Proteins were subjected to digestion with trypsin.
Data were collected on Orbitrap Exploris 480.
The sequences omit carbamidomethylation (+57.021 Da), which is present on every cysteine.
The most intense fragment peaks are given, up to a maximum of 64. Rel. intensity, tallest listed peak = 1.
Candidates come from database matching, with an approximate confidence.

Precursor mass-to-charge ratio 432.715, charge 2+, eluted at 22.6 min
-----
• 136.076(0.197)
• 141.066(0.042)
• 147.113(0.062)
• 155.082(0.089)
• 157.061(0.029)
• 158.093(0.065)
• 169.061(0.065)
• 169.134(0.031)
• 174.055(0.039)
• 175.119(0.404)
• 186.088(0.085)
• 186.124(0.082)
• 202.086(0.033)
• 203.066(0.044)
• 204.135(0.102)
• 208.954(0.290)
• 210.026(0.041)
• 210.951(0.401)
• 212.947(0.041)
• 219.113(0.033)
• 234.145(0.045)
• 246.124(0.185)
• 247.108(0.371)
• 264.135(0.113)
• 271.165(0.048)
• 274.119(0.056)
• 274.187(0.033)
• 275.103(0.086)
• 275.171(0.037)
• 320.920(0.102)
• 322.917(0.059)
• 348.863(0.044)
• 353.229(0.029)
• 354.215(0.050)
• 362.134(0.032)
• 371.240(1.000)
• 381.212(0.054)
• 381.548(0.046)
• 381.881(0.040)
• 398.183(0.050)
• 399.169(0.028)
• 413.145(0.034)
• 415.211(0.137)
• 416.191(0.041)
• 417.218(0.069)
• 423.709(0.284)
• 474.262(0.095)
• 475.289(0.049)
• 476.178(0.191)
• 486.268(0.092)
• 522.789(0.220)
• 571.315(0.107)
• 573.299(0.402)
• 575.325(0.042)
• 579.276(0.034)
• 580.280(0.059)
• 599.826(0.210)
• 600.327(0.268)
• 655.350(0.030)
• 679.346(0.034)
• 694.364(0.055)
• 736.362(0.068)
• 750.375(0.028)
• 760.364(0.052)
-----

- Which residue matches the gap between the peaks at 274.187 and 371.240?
  The gap is 97.053, which matches proline (P), residue mass 97.053.

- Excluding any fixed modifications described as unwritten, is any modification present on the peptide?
  No, none.

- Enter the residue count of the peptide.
  Number of residues: 7.

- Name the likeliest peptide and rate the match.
  * QYSDPVR [0.99]

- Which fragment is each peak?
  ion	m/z
y(1)	175.119
y(2)	274.187
y(3)	371.240
y(4)	486.268
y(5)	573.299
y(6)	736.362
y(1)-NH3	158.093
y(3)-H2O	353.229
y(3)-NH3	354.215
b(2)-H2O	274.119
b(2)-NH3	275.103
b(3)-NH3	362.134
b(4)-H2O	476.178
a(2)	264.135
p-H2O²⁺	423.709
internal SD	203.066
Y immonium	136.076